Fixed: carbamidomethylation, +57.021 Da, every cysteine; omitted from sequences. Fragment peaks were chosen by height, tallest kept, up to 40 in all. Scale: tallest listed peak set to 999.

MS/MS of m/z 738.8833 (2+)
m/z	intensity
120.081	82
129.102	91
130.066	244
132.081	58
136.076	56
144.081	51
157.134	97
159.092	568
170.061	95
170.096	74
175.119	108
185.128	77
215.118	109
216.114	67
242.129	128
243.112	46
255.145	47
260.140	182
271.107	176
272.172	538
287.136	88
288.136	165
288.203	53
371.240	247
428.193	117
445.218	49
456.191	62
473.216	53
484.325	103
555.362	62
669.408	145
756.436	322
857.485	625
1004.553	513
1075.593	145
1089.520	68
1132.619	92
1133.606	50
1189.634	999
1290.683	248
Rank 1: WTGGAFTSNAIVPR
Chance of being right: 99%
Formula: C67H101N19O19
Calculated monoisotopic mass: 1475.7521 Da
Precursor error: -0.0 ppm
Intensity explained: 78%
Bonds covered: 13 of 13
Measured neutral mass: 1475.752 Da
Stretches of unproven order: none
Ion assignments: 1189.634 -> y12, 857.485 -> y8, 159.092 -> imm. W, 272.172 -> y2, 1004.553 -> y9, 756.436 -> y7, 1290.683 -> y13, 371.240 -> y3, 260.140 -> a2, 288.136 -> b2, 669.408 -> y6, 1075.593 -> y10, 175.119 -> y1, 484.325 -> y4, 157.134 -> int. AI-CO, 1132.619 -> y11, 287.136 -> int. TGGA, 120.081 -> imm. F, 185.128 -> int. AI, 555.362 -> y5, 473.216 -> b5, 445.218 -> a5, 255.145 -> y2-NH3

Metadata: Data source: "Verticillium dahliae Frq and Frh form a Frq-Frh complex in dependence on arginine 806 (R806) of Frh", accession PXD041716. The origin of the sample is Verticillium dahliae JR2. Conditions of this sample: strain: JR2; material: mycelium; medium: simulated xylem medium; time: 2 days; extract: GFP pull-down eluate. The peptides result from digestion with trypsin. Source instrument: Q Exactive HF. Processing: isotope clusters collapsed and converted to charge 1; other peaks left as measured.